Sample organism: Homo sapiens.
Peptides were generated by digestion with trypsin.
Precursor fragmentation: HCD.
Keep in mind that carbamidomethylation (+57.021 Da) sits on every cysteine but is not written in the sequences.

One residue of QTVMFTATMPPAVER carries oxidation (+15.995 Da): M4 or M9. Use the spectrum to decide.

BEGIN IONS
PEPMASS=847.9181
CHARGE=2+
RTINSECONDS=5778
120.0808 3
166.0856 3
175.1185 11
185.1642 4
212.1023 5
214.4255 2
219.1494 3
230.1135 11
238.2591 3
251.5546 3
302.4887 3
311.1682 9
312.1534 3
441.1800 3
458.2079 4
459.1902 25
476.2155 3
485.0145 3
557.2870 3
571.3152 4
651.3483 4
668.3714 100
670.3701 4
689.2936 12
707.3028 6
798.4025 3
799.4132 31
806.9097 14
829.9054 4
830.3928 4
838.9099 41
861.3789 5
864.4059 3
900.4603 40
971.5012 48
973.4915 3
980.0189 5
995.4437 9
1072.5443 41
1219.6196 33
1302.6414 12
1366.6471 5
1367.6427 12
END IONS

The observation of y8 at 900.4603, y9 at 971.5012 and y10 at 1072.5443 is consistent with M4 and inconsistent with M9. It sits on M4: QTVM(ox)FTATMPPAVER.

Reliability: 99%
Fragment matches: 668.3714: y6, 971.5012: y9, 838.9099: prec-H2O^2, 1072.5443: y10, 900.4603: y8, 1219.6196: y11, 799.4132: y7, 459.1902: b4-NH3, 1302.6414: y12-CH4SO, 230.1135: b2, 175.1185: y1, 311.1682: b3-H2O, 707.3028: b6-NH3, 1366.6471: y12, 212.1023: b2-H2O, 571.3152: y5, 458.2079: b4-H2O, 651.3483: y6-NH3, 312.1534: b3-NH3, 476.2155: b4, 120.0808: immonium F